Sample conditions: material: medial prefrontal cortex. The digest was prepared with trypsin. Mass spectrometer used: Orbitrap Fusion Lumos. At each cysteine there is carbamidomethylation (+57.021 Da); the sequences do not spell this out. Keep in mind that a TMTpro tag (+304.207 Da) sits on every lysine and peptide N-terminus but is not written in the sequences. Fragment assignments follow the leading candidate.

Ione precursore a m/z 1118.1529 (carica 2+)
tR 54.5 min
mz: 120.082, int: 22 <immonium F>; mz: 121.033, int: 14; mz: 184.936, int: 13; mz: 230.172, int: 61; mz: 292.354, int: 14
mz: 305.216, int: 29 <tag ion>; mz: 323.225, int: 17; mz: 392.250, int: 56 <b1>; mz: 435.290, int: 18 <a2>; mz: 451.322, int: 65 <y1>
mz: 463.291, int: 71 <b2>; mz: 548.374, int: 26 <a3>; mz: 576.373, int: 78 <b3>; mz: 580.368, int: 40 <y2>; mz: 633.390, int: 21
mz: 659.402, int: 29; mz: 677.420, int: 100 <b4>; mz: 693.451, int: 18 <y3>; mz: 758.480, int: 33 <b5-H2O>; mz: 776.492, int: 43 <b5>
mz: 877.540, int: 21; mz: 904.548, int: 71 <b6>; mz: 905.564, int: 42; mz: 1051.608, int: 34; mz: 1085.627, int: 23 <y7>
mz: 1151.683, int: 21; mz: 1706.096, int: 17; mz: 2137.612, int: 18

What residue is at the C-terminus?
K, that is, lysine.

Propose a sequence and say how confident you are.
SALTVQFVTGSFIEK
Confidence: 99%

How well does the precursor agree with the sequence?
Calc. m/z 1118.1477, error +4.7 ppm.